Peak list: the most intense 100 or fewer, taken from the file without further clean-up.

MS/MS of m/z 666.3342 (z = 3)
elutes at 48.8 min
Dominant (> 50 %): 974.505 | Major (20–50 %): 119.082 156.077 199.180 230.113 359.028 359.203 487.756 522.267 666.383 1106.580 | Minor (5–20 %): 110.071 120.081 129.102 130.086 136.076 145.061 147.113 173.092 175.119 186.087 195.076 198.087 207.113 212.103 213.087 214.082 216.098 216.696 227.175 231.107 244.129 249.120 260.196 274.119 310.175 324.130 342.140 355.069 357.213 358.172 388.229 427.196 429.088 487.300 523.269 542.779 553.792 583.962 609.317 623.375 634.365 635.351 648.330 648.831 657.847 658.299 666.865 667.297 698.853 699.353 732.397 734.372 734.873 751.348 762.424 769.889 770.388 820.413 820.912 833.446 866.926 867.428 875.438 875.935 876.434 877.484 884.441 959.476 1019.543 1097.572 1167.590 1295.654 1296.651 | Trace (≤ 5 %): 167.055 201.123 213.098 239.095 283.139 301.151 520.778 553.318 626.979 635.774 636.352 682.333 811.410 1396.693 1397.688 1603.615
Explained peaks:
- y1 +H, 156.077
- y6, 682.333
- y10, 1167.590
- y12 +GA, 1295.654
- y12²⁺, 648.330
- y13 +T, 1396.693
- y13²⁺, 698.853
- y14²⁺ +A, 734.372
- y15²⁺ +A, 769.889
- y16²⁺ +T, 820.413
- y17²⁺ +Q, 884.441
- b2 +TQ, 230.113
- b3 +Q, 358.172
- y3-NH3, 324.130
- y16-H2O²⁺, 811.410
- y17-H2O²⁺, 875.438
- y17-NH3²⁺, 875.935
- b2-H2O, 212.103
- b2-NH3, 213.087
- TAA internal, 244.129
- QTA-H2O internal, 283.139
- QTA internal, 301.151
- immonium H, 110.071
- y12²⁺ isotope, 648.831
- y13²⁺ isotope, 699.353
- y14²⁺ isotope, 734.873
- y15²⁺ isotope, 770.388
- y16²⁺ isotope, 820.912
- y17-NH3²⁺ isotope, 876.434
- y12 isotope, 1296.651
- y13 isotope, 1397.688
Proposed sequence: TQQTAATGATEVRPLMGQH 0.99
Modifications: none
Calculated monoisotopic mass: 1995.9796 Da
Precursor mass error: +0.6 ppm
Matched intensity: 29%
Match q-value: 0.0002
Species: Phaffia rhodozyma
Order not shown by the fragments: T1-Q2, G8-A9, T10-R13, P14-Q18
Likely interfering peptide: GSSQPDQFVNVR/2 at m/z 667.33, with b2 145.061, y1 175.119, y3 388.229, y4 487.300, y5 634.365, y6 762.424, y8 974.505

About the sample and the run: Sample organism: Phaffia rhodozyma. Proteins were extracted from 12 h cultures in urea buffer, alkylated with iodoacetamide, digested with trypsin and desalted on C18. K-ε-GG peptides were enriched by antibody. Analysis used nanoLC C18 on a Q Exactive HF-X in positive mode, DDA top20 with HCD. The sample: strain: CBS 6938; genotype: wild type; material: cells; time: 12 h culture; extract: K-ε-GG ubiquitin remnant peptide enrichment. Protein cleavage by trypsin. The mass spectrometer used was Q Exactive HF-X, with HCD as the fragmentation method.